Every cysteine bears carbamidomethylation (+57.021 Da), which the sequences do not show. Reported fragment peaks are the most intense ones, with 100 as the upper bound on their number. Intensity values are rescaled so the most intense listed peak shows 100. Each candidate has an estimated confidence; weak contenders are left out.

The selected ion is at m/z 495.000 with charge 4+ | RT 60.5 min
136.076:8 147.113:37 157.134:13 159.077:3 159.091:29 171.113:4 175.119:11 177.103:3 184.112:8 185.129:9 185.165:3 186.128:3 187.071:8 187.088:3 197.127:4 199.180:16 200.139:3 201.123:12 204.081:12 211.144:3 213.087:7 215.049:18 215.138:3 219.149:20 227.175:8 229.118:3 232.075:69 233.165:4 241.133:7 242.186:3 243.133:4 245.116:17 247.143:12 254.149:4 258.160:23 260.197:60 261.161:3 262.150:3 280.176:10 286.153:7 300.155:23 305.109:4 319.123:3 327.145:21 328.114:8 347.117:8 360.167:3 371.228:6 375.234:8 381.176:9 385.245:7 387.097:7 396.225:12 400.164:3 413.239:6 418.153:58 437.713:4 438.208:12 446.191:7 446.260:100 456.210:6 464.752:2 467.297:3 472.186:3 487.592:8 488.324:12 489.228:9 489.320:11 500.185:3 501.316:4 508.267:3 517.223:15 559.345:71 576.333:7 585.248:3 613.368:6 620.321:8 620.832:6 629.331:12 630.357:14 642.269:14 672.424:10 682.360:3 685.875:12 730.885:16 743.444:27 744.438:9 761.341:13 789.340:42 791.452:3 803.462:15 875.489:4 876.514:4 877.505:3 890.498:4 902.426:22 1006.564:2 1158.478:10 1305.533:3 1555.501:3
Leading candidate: ACWVPDDKEGFLLGEIK, probability 99%
Modifications: only the fixed ones
Monoisotopic mass: 1975.9713 Da
Intensity explained: 58%
Cleavages seen: 11 of 16
Source protein: Myosin heavy chain, muscle (PSYICH_LOCUS1747, A0A9P0CBR1)
Protein positions: 38-54
Observed mass: 1975.971 Da
Stretches of unproven order: A1-C2, D6-E9, G14-E15
Fragment matches: 147.113 = y1 | 159.077 = EG-28 internal | 159.091 = immonium W | 171.113 = LG internal | 187.071 = EG internal | 197.127 = VP internal | 199.180 = LL-28 internal | 204.081 = a2 | 213.087 = PD internal | 215.138 = EI-28 internal | 227.175 = LL internal | 232.075 = b2 | 233.165 = FL-28 internal | 242.186 = y2-18 | 243.133 = EI internal | 258.160 = WV-28 internal | 260.197 = y2 | 261.161 = FL internal | 280.176 = y5^2 | 286.153 = WV internal | 300.155 = LGE internal | 319.123 = CW-28 internal | 328.114 = PDD internal | 347.117 = CW internal | 371.228 = y3-18 | 413.239 = LLGE internal | 418.153 = b3 | 446.260 = y4 | 456.210 = PDDK internal | 487.592 = y13^3 | 489.228 = a4 | 517.223 = b4 | 559.345 = y5 | 585.248 = PDDKE internal | 642.269 = PDDKEG internal | 672.424 = y6 | 682.360 = y12^2 | 730.885 = y13^2 | 876.514 = y8 | 1158.478 = b10

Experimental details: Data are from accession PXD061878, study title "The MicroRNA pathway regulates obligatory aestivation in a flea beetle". The sample was obtained from Psylliodes chrysocephalus. Sample conditions: material: whole body, adult females (pool of 4). enzyme=trypsin. The instrument in this experiment was Q Exactive; ions were fragmented by HCD.